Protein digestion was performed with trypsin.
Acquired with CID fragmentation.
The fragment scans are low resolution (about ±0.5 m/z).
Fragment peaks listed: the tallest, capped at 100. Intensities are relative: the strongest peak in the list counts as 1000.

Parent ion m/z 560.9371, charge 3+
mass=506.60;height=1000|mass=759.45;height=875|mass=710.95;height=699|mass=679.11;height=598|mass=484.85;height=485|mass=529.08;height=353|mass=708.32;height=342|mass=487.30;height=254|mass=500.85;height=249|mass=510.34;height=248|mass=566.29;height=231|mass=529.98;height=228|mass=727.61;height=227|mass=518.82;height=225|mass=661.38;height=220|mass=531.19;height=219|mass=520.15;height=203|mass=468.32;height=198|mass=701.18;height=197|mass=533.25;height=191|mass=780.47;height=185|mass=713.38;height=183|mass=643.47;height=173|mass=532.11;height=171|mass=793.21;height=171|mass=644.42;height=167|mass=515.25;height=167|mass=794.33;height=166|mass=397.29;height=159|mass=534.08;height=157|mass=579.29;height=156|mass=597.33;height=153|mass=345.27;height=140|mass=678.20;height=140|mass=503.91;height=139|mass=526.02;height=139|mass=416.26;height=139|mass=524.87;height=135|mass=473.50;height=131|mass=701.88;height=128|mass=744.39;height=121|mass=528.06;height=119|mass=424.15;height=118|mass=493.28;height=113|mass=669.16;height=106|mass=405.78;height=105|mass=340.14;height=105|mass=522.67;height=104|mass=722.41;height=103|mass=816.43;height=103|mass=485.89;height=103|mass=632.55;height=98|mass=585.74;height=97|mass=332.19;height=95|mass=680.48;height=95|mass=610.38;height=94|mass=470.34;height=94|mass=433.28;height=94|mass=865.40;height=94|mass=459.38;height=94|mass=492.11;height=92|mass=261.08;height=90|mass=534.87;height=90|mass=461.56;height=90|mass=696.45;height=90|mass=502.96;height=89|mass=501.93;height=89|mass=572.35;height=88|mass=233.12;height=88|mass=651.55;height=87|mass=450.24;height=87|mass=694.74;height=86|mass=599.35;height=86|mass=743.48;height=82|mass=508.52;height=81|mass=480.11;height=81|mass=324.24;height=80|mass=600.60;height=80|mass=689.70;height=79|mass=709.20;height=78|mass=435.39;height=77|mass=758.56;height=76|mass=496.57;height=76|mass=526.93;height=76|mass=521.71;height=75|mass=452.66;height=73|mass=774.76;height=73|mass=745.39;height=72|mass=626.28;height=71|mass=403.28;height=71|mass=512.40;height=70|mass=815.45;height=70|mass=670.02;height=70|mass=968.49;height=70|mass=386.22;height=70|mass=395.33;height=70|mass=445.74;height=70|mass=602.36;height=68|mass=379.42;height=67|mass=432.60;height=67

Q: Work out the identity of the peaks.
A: 450.24 y3 | 579.29 y4 | 708.32 y5 | 968.49 y7 | 484.85 y7^2 | 597.33 y9^2 | 661.38 y10^2 | 710.95 y11^2 | 759.45 y12^2 | 506.60 y12^3 | 261.08 b2 | 713.38 b6 | 405.78 b7^2 | 487.30 b8^2 | 680.48 b11^2 | 233.12 a2 | 332.19 a3 | 709.20 y5 iso1

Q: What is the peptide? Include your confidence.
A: YPVKPQPYEEQM(+15.99)R
Conf.: very high, 99%

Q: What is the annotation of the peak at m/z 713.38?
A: At m/z 713.38 the ion is b6, which denotes the first 6 residues (YPVKPQ), charge 1+.

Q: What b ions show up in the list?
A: b2, b6, b7, b8 and b11.